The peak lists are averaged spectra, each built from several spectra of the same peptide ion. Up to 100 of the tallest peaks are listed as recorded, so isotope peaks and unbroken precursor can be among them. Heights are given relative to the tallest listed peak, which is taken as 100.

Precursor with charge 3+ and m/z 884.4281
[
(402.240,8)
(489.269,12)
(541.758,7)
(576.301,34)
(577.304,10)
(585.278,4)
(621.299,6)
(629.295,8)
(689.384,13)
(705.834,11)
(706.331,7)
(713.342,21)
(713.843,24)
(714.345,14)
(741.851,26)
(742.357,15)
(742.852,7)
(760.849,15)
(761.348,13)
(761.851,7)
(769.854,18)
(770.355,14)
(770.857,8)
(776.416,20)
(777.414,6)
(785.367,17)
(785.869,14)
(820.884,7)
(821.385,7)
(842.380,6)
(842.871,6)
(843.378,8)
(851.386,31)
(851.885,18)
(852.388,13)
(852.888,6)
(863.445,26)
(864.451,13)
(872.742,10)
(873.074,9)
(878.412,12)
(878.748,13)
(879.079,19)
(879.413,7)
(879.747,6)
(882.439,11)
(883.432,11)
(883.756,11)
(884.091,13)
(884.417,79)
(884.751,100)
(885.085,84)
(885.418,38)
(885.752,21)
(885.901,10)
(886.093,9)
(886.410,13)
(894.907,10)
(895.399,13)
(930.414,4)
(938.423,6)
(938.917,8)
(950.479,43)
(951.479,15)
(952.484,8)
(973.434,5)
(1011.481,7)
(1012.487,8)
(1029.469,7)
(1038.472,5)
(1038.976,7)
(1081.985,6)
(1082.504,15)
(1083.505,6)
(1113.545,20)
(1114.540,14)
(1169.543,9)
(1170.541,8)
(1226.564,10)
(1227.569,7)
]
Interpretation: GSLFHSPGVEASGPSQYSSSLSSGLGR
Confidence: 99%
Mods: none
Chemical formula: C113H175N33O41
Calculated monoisotopic mass: 2650.2623 Da
Matched intensity: 91%
Bonds covered: 15 of 26
Residues the ladder does not order: G1-S6, P7-V9, P14-S15, G24-R27
Fragment ions: [(402.240, "y4"), (489.269, "y5"), (541.758, "b11++"), (576.301, "y6"), (577.304, "y6 isotope"), (585.278, "b12++"), (621.299, "y12++"), (629.295, "b6"), (689.384, "y7"), (705.834, "b15++"), (706.331, "b15++ isotope"), (713.342, "y14++"), (713.843, "y14++ isotope"), (714.345, "y14++ 2nd isotope"), (741.851, "y15++"), (742.357, "y15++ isotope"), (742.852, "y15++ 2nd isotope"), (760.849, "b16-H2O++"), (761.348, "b16-H2O++ isotope"), (761.851, "b16-H2O++ 2nd isotope"), (769.854, "b16++"), (770.355, "b16++ isotope"), (770.857, "b16++ 2nd isotope"), (776.416, "y8"), (777.414, "y8 isotope"), (785.367, "y16++"), (785.869, "y16++ isotope"), (820.884, "y17++"), (821.385, "y17++ isotope"), (842.380, "b17-H2O++"), (842.871, "b17-NH3++"), (843.378, "b17-NH3++ isotope"), (851.386, "b17++"), (851.885, "b17++ isotope"), (852.388, "b17++ 2nd isotope"), (852.888, "b17++ 3rd isotope"), (863.445, "y9"), (864.451, "y9 isotope"), (878.412, "parent-H2O+++"), (878.748, "parent-H2O+++ isotope"), (879.079, "parent-H2O+++ 2nd isotope"), (879.413, "parent-H2O+++ 3rd isotope"), (882.439, "b9"), (883.432, "b9 isotope"), (884.417, "parent+++"), (884.751, "parent+++ isotope"), (885.085, "parent+++ 2nd isotope"), (885.418, "parent+++ 3rd isotope"), (894.907, "b18++"), (895.399, "b18++ isotope"), (938.423, "b19++"), (938.917, "b19++ isotope"), (950.479, "y10"), (951.479, "y10 isotope"), (952.484, "y10 2nd isotope"), (1011.481, "b10"), (1012.487, "b10 isotope"), (1029.469, "b21-H2O++"), (1038.472, "b21++"), (1038.976, "b21++ isotope"), (1081.985, "b22++"), (1082.504, "b11"), (1083.505, "b11 isotope"), (1113.545, "y11"), (1114.540, "y11 isotope"), (1169.543, "b12"), (1170.541, "b12 isotope"), (1226.564, "b13"), (1227.569, "b13 isotope")]

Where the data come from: Derived from Zea mays. The fragmentation method was CID.